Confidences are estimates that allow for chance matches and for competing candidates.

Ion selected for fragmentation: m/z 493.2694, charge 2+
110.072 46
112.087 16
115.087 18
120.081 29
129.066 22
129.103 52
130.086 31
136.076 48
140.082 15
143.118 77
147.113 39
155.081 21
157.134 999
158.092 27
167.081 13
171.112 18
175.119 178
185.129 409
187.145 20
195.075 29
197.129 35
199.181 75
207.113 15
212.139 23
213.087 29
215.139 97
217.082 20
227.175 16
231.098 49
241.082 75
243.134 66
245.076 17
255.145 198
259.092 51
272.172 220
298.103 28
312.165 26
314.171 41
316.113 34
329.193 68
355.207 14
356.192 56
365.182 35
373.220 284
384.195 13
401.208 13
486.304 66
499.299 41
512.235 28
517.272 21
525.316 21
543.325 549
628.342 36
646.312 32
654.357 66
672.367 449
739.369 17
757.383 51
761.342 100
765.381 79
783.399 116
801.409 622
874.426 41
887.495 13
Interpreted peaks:
- 157.134: a_2
- 801.409: y_7
- 543.325: y_5
- 672.367: y_6
- 185.129: b_2
- 373.220: y_3
- 272.172: y_2
- 255.145: y_2-NH3
- 175.119: y_1
- 783.399: y_7-H2O
- 215.139: internal IT
- 143.118: internal GI-CO
- 241.082: internal EE-H2O
- 654.357: y_6-H2O
- 243.134: internal LE
- 486.304: y_4
- 356.192: y_3-NH3
- 259.092: internal EE
- 231.098: internal EE-CO
- 314.171: b_3
- 197.129: internal IT-H2O
- 316.113: internal EEG
- 298.103: internal EEG-H2O
- 158.092: y_1-NH3
- 525.316: y_5-H2O
- 187.145: internal IT-CO
- 171.112: internal GI
- 112.087: immonium R-NH3
- 355.207: y_3-H2O
- 401.208: y_7++
Best match: ALEEGITPR (near certain, 99%)
Mods: none | Elemental formula: C42H72N12O15 | Precursor error: +0.2 ppm | Backbone bonds with an ion: 7 of 8 | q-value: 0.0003 | Measured neutral mass: 984.524 Da | Order not shown by the fragments: A1-L2

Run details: Species listed for the study: Spodoptera frugiperda and Trichoplusia ni. Conditions of this sample: strain: Sf21; material: cells; extract: tryptic peptides, high pH reversed-phase prefractionated; method: MaxQuant Andromeda peak list, HCD FTMS. Cleaved with trypsin. Fragments with a clear isotope pattern were recalculated as singly charged ions.